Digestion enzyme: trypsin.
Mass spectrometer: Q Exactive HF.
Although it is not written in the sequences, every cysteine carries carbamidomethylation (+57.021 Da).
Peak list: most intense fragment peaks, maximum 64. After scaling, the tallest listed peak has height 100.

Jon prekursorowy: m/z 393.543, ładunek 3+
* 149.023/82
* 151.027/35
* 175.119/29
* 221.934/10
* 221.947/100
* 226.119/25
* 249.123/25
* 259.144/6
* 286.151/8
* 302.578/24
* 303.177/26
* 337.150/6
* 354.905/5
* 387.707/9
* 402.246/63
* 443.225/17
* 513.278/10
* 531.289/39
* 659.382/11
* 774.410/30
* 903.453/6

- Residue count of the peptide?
  Residue count: 9.

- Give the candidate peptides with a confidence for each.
  KFEDKEVQR - secure

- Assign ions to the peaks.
  175.119,y1
259.144,b2-NH3
286.151,y2-NH3
303.177,y2
387.707,y6²⁺
402.246,y3
443.225,y7-H2O²⁺
513.278,y4-H2O
531.289,y4
659.382,y5
774.410,y6
903.453,y7

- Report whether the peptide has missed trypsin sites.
  Missed cleavage count: 2; located after K1 and K5.

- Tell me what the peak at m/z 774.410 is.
  The peak at m/z 774.410 is assigned to y6, which represents the last 6 residues (DKEVQR), charge 1+.